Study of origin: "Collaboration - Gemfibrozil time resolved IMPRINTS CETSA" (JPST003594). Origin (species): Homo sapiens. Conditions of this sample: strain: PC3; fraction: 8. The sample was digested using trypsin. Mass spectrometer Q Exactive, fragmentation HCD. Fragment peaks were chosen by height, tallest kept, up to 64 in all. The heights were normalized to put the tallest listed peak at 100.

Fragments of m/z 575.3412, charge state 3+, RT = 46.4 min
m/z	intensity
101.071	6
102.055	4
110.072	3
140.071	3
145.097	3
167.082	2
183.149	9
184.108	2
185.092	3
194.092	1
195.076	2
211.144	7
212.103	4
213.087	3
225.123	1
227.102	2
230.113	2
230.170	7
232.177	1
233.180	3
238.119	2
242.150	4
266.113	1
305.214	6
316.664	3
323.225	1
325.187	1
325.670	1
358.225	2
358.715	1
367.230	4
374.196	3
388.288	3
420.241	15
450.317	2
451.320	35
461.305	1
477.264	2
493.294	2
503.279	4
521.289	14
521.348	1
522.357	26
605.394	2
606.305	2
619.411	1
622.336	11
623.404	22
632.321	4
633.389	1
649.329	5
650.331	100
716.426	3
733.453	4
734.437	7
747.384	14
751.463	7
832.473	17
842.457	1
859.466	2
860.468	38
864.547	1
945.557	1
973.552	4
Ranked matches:
  (tmtpro)-DTEPLIQTAK(tmtpro) (very high)
Mods: a TMTpro tag on the N-terminus and a TMTpro tag on K10; Calculated monoisotopic mass: 1723.0013 Da; Intensity explained: 83%; Backbone bonds with an ion: 9 of 9; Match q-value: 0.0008; Protein match: T-complex protein 1 subunit epsilon (CCT5, P48643); Position in protein: 161-170; Neutral mass: 1723.002 Da; Order taken from the database: none
Fragment ions:
ion	m/z
immonium Q	101.071
immonium E	102.055
int. PL-CO	183.149
int. PL	211.144
int. QT-H2O	212.103
int. EP	227.102
int. QT	230.113
int. IQ	242.150
intact tag	305.214
y4-H2O^2	367.230
b1	420.241
y1	451.320
a2	493.294
b2-H2O	503.279
b2	521.289
y2	522.357
y3-H2O	605.394
a3	622.336
y3	623.404
b3-H2O	632.321
b3	650.331
y4-H2O	733.453
y4-NH3	734.437
b4	747.384
y4	751.463
a5	832.473
b5-H2O	842.457
b5	860.468
y5	864.547
a6	945.557
b6	973.552